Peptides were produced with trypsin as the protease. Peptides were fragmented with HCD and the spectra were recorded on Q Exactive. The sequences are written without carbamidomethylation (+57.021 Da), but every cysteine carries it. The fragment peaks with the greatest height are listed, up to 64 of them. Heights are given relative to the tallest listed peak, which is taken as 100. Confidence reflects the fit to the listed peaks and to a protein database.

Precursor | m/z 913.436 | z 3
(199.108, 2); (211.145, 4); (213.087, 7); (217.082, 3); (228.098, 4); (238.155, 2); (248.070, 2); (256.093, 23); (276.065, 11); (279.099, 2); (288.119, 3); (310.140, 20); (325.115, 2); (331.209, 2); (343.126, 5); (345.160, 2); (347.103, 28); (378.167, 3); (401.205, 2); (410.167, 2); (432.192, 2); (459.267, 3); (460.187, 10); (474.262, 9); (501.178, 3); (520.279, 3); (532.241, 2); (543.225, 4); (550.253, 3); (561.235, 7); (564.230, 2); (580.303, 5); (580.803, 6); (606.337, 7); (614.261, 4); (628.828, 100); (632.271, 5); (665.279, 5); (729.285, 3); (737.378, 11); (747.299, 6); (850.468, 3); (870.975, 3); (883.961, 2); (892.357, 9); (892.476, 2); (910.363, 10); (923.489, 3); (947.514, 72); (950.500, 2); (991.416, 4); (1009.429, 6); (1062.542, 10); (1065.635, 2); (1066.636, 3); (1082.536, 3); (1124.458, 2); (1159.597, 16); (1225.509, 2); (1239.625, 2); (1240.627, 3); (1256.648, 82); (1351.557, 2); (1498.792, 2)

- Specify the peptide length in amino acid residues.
  25 amino acid residues.

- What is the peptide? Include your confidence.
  {"DCALTADYVDTGSIPPDPIMFQGVR": "99%"}

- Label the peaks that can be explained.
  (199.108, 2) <unassigned>; (211.145, 4) <int(IP)>; (213.087, 7) <int(PD)>; (217.082, 3) <int(DT)>; (228.098, 4) <unassigned>; (238.155, 2) <unassigned>; (248.070, 2) <a2>; (256.093, 23) <unassigned>; (276.065, 11) <b2>; (279.099, 2) <int(DY)>; (288.119, 3) <int(TAD)>; (310.140, 20) <int(PPD)>; (325.115, 2) <unassigned>; (331.209, 2) <y3>; (343.126, 5) <unassigned>; (345.160, 2) <int(CAL)>; (347.103, 28) <b3>; (378.167, 3) <int(DYV)>; (401.205, 2) <int(LTAD)>; (410.167, 2) <unassigned>; (432.192, 2) <a4>; (459.267, 3) <y4>; (460.187, 10) <b4>; (474.262, 9) <y8^2>; (501.178, 3) <unassigned>; (520.279, 3) <int(PPDPI)>; (532.241, 2) <unassigned>; (543.225, 4) <b5-H2O>; (550.253, 3) <unassigned>; (561.235, 7) <b5>; (564.230, 2) <unassigned>; (580.303, 5) <y10^2>; (580.803, 6) <y10^2 13C>; (606.337, 7) <y5>; (614.261, 4) <b6-H2O>; (628.828, 100) <y11^2>; (632.271, 5) <b6>; (665.279, 5) <unassigned>; (729.285, 3) <b7-H2O>; (737.378, 11) <y6>; (747.299, 6) <b7>; (850.468, 3) <y7>; (870.975, 3) <unassigned>; (883.961, 2) <unassigned>; (892.357, 9) <b8-H2O>; (892.476, 2) <unassigned>; (910.363, 10) <b8>; (923.489, 3) <unassigned>; (947.514, 72) <y8>; (950.500, 2) <unassigned>; (991.416, 4) <b9-H2O>; (1009.429, 6) <b9>; (1062.542, 10) <y9>; (1065.635, 2) <unassigned>; (1066.636, 3) <unassigned>; (1082.536, 3) <unassigned>; (1124.458, 2) <b10>; (1159.597, 16) <y10>; (1225.509, 2) <b11>; (1239.625, 2) <y11-NH3>; (1240.627, 3) <y11-NH3 13C>; (1256.648, 82) <y11>; (1351.557, 2) <b13-H2O>; (1498.792, 2) <unassigned>

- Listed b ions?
  b2, b3, b4, b5, b6, b7, b8, b9, b10 and b11.

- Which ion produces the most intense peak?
  m/z 628.828 is y11^2: the last 11 residues (PPDPIMFQGVR), charge 2+.